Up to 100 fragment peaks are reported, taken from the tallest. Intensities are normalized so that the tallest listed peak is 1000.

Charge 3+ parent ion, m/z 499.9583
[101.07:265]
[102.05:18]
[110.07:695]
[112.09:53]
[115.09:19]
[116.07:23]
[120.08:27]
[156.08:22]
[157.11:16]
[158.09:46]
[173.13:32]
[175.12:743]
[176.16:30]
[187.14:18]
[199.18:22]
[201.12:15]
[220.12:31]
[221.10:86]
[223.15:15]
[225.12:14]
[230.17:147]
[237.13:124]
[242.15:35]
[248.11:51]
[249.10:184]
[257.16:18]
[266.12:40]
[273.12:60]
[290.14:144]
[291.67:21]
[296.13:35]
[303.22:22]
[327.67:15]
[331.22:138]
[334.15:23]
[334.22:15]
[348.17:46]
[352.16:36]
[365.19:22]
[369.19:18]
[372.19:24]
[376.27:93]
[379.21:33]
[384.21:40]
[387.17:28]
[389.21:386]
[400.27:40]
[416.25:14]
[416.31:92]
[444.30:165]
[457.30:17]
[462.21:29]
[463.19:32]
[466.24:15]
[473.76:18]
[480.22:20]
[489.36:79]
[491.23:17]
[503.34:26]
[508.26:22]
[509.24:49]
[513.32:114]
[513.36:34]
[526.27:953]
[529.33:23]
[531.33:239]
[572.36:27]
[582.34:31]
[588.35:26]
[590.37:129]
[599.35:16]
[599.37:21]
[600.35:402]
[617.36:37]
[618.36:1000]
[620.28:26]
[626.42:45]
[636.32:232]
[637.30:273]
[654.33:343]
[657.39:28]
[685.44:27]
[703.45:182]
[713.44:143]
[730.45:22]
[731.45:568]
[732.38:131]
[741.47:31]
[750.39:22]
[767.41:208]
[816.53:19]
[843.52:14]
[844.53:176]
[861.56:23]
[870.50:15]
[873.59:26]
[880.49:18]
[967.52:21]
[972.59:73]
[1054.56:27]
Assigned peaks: {"175.12": "y1+ +R", "290.14": "y2+ +D", "389.21": "y3+ +V", "526.27": "y4+ +H", "654.33": "y5+ +Q", "327.67": "y5++", "767.41": "y6+ +L", "384.21": "y6++", "880.49": "y7+ +L", "967.52": "y8+ +S", "1054.56": "y9+ +S", "331.22": "b1+ +[TMT6plex]-T", "444.30": "b2+ +I", "531.33": "b3+ +S", "618.36": "b4+ +S", "731.45": "b5+ +L", "844.53": "b6+ +L", "972.59": "b7+ +Q", "157.11": "y1-H2O+", "158.09": "y1-NH3+", "273.12": "y2-NH3+", "372.19": "y3-NH3+", "508.26": "y4-H2O+", "509.24": "y4-NH3+", "636.32": "y5-H2O+", "637.30": "y5-NH3+", "750.39": "y6-NH3+", "513.32": "b3-H2O+", "600.35": "b4-H2O+", "713.44": "b5-H2O+", "303.22": "a1+", "416.31": "a2+", "503.34": "a3+", "590.37": "a4+", "703.45": "a5+", "816.53": "a6+", "173.13": "int IS-CO", "201.12": "int IS", "237.13": "int HV", "242.15": "int LQ", "266.12": "int QH", "352.16": "int HVD", "365.19": "int QHV", "379.21": "int LQH", "480.22": "int QHVD", "101.07": "Q immonium", "110.07": "H immonium", "112.09": "R-NH3 immonium", "230.17": "tag ion"}
Sequence: [TMT6plex]-TISSLLQHVDR [99%]
Bonds covered: 10 of 10 | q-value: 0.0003 | From protein: phosphatidylinositol 3-kinase (NEMVEDRAFT_v1g242402, A7S2J3) | Species: Nematostella vectensis

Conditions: The sample material stems from Nematostella vectensis. The sample: material: decellularized mesoglea (extracellular matrix). Digest: trypsin. Spectrometer: Q Exactive.